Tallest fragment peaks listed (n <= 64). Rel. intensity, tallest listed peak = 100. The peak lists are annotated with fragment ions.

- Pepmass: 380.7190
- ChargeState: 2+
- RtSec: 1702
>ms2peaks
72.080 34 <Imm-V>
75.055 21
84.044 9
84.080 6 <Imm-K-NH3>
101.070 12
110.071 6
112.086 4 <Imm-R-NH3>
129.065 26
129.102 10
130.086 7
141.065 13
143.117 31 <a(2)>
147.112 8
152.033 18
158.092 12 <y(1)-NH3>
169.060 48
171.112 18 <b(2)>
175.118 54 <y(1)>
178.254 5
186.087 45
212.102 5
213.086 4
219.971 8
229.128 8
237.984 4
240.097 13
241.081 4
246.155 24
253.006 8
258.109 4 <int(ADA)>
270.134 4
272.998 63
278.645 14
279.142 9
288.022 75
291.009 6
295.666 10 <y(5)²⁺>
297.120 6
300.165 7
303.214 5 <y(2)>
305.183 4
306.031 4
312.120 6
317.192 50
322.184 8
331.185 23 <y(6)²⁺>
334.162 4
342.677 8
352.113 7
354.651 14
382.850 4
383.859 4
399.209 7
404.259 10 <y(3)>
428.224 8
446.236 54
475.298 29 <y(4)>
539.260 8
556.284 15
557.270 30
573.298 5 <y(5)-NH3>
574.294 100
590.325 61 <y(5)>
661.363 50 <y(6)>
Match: VADATKR, probability 0.99
Mods: none | Calculated mass: 759.4239 Da | Error: -0.6 ppm | Share of listed intensity explained: 30% | Bonds covered: 6 of 6 | Neutral mass: 759.423 Da | Residues the ladder does not order: none

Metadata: The sample: organism: Saccharomyces cerevisiae. The peptides result from digestion with trypsin. Dissociation method: HCD.